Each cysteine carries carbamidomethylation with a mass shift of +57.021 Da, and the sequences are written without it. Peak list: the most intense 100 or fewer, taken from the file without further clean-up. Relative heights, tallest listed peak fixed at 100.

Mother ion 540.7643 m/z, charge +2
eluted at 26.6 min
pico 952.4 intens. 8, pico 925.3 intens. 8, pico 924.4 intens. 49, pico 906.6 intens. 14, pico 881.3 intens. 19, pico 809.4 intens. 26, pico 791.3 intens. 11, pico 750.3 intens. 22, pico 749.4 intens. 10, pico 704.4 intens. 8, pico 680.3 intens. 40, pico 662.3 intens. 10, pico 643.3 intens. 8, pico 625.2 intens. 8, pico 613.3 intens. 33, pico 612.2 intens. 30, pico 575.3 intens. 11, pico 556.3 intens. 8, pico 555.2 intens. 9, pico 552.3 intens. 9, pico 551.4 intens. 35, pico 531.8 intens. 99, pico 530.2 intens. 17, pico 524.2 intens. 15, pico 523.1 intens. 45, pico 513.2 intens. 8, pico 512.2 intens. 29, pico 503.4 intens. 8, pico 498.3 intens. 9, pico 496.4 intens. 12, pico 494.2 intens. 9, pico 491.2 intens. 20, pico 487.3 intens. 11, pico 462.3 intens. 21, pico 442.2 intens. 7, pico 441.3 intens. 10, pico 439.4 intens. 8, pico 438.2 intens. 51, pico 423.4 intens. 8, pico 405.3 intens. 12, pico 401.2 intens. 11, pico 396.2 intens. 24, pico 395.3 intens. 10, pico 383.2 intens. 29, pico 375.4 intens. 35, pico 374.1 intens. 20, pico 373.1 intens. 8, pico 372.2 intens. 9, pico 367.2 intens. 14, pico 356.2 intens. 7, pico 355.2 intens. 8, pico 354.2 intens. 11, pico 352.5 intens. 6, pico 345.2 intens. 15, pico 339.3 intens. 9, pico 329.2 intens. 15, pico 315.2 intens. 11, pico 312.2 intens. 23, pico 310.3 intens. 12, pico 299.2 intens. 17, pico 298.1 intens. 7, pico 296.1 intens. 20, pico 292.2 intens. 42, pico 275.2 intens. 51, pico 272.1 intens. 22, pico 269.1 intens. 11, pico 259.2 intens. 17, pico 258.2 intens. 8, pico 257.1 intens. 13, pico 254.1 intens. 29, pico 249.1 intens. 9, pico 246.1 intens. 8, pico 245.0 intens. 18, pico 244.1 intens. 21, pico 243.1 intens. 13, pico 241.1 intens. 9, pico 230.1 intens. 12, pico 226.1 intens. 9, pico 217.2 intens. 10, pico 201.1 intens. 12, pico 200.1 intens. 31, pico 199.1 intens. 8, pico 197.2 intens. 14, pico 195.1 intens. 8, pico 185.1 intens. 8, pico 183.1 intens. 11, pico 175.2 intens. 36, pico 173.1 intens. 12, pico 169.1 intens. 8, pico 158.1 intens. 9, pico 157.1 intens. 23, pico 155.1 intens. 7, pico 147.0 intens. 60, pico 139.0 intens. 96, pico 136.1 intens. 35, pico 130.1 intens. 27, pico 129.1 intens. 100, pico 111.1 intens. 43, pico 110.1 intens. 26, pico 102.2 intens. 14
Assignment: (+42.01)-GGDEELYKK - 55%
Precursor neutral mass: 1079.514 Da
Ion assignments: 129.1: a2+ or y1-H2O+, 136.1: imm(Y), 139.0: b2-H2O+, 147.0: y1+, 157.1: b2+, 244.1: a3+, 254.1: b3-H2O+, 257.1: y2-H2O+, 272.1: b3+, 275.2: y2+, 405.3: y6++, 438.2: y3+, 439.4: y3+ isotope, 491.2: y8++, 530.2: b5+, 531.8: p-H2O++, 551.4: y4+, 552.3: y4+ isotope, 625.2: b6-H2O+, 643.3: b6+, 662.3: y5-H2O+, 680.3: y5+, 791.3: y6-H2O+, 809.4: y6+, 924.4: y7+, 925.3: y7+ isotope

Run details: Taxon: Salmonella phage SPN3US. Recorded for this sample: material: cells; medium: M9CA medium with glucose. The digesting enzyme was trypsin. Analysis was carried out on Orbitrap Fusion Lumos. Fragment tolerance: 0.5 m/z.